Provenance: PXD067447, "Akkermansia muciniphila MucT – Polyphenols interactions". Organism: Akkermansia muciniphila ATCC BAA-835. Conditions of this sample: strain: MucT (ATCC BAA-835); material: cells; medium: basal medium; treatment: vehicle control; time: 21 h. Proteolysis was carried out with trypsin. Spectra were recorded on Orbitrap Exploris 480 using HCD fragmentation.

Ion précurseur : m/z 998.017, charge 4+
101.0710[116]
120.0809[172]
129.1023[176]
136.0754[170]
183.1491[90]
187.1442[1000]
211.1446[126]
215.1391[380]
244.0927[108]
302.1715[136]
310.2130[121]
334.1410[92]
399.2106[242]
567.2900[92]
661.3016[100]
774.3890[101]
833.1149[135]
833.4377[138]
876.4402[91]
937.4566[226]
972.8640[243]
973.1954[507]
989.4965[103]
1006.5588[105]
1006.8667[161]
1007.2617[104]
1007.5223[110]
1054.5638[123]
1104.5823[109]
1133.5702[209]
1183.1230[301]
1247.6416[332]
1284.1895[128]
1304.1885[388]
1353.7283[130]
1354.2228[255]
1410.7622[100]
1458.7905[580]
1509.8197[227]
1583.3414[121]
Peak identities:
  399.2106 y3
  661.3016 y5
  774.3890 y6
  937.4566 y7
  1133.5702 y9
  567.2900 y9^2+
  1247.6416 y10
  1054.5638 y17^2+
  1183.1230 y20^2+
  1304.1885 y22^2+
  1353.7283 y23^2+
  1458.7905 y25^2+
  972.8640 y25^3+
  1006.5588 y26^3+
  215.1391 b2
  302.1715 b3
  989.4965 y16-NH3^2+
  187.1442 a2
  183.1491 internal PL-CO
  211.1446 internal PL
  310.2130 internal PLV
  334.1410 internal GEF
  101.0710 Q immonium
  120.0809 F immonium
  136.0754 Y immonium
  973.1954 y25^3+ iso1
  1354.2228 y23^2+ iso1
Ranking:
1. TISSSYGEFTPLVLEGTVLFQTKDKNPVYIFDHSR, 0.90
Molecular formula: C183H278N44O56
Monoisotopic mass: 3988.0258 Da
Share of listed intensity explained: 79%
Backbone bonds with an ion: 14 of 34
Protein match: Glycosyltransferase RgtA/B/C/D-like domain-containing protein (Amuc_0313, B2UMU9)
Organism: Akkermansia muciniphila
Precursor neutral mass: 3988.039 Da